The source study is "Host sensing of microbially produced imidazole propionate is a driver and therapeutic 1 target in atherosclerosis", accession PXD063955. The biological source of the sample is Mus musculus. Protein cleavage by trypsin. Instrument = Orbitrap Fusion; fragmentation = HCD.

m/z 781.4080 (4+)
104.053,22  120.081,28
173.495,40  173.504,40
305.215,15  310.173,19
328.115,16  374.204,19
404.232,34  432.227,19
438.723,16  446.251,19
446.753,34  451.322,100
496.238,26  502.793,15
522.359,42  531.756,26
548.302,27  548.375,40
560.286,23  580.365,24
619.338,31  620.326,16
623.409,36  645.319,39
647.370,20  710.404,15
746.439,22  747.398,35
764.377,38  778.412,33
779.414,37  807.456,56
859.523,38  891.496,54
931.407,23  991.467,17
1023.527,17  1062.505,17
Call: [TMTpro]-DQAQEDAQVAAEILEIADTPSGDK[TMTpro]
Probability correct: 0.90
Close rivals: none
Modifications: a TMTpro tag on the N-terminus and a TMTpro tag on K24 | Mass error: +3.7 ppm | Matched intensity: 31% | Backbone bonds with an ion: 9 of 23 | Observed mass: 3121.603 Da | Order not fixed by the main ion series: D1-Q2, E5-D6, Q8-A17, D18-T19, S21-D23
Peak annotations:
| m/z | ion |
|---|---|
| 451.322 | y1+ |
| 710.404 | y4+ |
| 807.456 | y5+ |
| 404.232 | y5++ |
| 1023.527 | y7+ |
| 548.302 | b2+ |
| 619.338 | b3+ |
| 747.398 | b4+ |
| 991.467 | b6+ |
| 1062.505 | b7+ |
| 305.215 | intact tag |